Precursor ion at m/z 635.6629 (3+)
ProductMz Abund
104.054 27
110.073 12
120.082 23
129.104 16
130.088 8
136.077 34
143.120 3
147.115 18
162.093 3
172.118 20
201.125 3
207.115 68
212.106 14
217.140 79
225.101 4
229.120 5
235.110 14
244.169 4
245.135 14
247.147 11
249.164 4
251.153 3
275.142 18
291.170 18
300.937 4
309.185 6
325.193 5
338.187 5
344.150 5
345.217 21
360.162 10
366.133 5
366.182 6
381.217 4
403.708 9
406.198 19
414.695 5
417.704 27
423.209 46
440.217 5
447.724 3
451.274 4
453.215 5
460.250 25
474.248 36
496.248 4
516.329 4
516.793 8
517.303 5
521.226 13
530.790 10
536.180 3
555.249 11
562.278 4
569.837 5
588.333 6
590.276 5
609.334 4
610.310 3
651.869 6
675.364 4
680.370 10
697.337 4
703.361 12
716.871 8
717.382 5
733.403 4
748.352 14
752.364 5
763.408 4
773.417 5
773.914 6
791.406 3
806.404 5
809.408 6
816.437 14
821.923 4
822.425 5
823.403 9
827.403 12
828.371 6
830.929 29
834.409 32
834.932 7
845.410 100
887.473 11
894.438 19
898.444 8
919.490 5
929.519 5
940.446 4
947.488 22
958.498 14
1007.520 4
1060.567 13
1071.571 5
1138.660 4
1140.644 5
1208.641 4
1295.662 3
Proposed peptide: MIDLHSHLLPNIDDGSK (99%)
Modifications: none | Formula: C82H133N23O27S | Calculated monoisotopic mass: 1903.9462 Da | Error: +10.8 ppm | Share of listed intensity explained: 60% | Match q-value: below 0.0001 | Order not shown by the fragments: N11-I12, G15-S16
Labelled peaks:
m/z 104.054: M immonium
m/z 110.073: H immonium
m/z 129.104: y1-H2O
m/z 130.088: y1-NH3
m/z 147.115: y1
m/z 201.125: internal-ID-CO
m/z 212.106: internal-PN
m/z 217.140: a2
m/z 225.101: internal-HS
m/z 229.120: internal-ID
m/z 245.135: b2
m/z 251.153: internal-LH
m/z 291.170: y3
m/z 325.193: internal-LPN
m/z 338.187: internal-LHS
m/z 344.150: internal-IDD
m/z 360.162: b3
m/z 366.182: internal-DLH
m/z 406.198: y4
m/z 414.695: y8-NH3 2+
m/z 417.704: b7 2+
m/z 423.209: y8 2+
m/z 440.217: internal-PNID
m/z 451.274: internal-SHLL
m/z 453.215: internal-DLHS
m/z 474.248: b8 2+
m/z 521.226: y5
m/z 530.790: b9 2+
m/z 555.249: internal-PNIDD
m/z 610.310: b5
m/z 697.337: b6
m/z 716.871: y13 2+
m/z 748.352: y7
m/z 773.417: y14 2+
m/z 773.914: y14 2+ isotope
m/z 806.404: a7
m/z 821.923: y15-H2O 2+
m/z 822.425: y15-H2O 2+ isotope
m/z 827.403: y8-H2O
m/z 830.929: y15 2+
m/z 834.409: b7
m/z 845.410: y8
m/z 887.473: y16 2+
m/z 919.490: a8
m/z 947.488: b8
m/z 958.498: y9
m/z 1060.567: b9
m/z 1208.641: y11

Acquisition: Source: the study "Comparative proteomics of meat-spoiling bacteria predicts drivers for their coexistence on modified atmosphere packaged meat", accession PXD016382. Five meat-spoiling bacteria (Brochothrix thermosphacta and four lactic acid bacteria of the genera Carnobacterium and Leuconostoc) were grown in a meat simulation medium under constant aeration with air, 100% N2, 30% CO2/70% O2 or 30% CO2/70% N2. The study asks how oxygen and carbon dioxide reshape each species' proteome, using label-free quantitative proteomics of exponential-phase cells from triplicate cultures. The sample: material: bacterial cells; medium: meat simulation medium; time: exponential growth phase. Proteins were subjected to digestion with trypsin. The fragmentation method was HCD, and the measurements were made on Q Exactive HF-X.